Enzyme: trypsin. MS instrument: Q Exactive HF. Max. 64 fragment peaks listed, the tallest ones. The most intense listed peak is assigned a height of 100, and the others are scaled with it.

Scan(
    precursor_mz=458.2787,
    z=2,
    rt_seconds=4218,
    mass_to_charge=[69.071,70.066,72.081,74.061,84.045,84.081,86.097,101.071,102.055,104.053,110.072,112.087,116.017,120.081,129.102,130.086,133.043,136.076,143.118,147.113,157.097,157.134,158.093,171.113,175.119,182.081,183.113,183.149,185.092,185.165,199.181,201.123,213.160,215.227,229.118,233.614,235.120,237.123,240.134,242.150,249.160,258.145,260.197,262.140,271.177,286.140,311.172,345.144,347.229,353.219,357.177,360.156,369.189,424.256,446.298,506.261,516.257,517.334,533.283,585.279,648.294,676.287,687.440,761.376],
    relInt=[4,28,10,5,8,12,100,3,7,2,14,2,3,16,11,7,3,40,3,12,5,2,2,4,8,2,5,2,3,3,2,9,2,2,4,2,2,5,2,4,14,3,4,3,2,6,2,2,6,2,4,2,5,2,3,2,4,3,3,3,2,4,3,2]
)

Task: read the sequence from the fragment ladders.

Converting the precursor at m/z 458.2787 (2+) to neutral mass gives 914.543 Da.

y ladder, starting at 19.018 for water plus a proton, read from the C-terminus:
y1 147.113: +128.095 = K
y2 260.197: +113.084 = L/I
y3 347.229: +87.032 = S
y4 446.298: +99.069 = V
y5 517.334: +71.036 = A
y7 687.440: +170.106 = a gap that fits A + V, or G + L/I (order open)
Subtracting the last y ion from MH+: 228.11 = a gap that fits D + L/I, or E + V, or M + P (order open)

Starting from a proton (1.007), the b series reads from the N-terminus:
b2 229.118: +228.111 = a gap that fits D + L/I, or E + V, or M + P (order open)
b3 286.140: +57.022 = G

Given the precursor mass, the b ion at 286.140 and the y ion at 517.334 break bonds that are 113.08 apart: L/I

Sequence with mass gaps: [gap 228.111]GLAVSLK. L stands for leucine or isoleucine, which have the same mass.

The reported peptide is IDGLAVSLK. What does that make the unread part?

228.111 = ID (calculated 228.111)
Whole peptide: calculated 914.544 Da, measured 914.543.

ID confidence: very high
Assigned peaks:
mz,ion
72.081,imm V
84.081,imm K-NH3
86.097,imm L/I
129.102,y1-H2O
130.086,y1-NH3
147.113,y1
201.123,a2
229.118,b2
242.150,int GLA
258.145,a3
260.197,y2
286.140,b3
347.229,y3
357.177,int DGLA
446.298,y4
517.334,y5
687.440,y7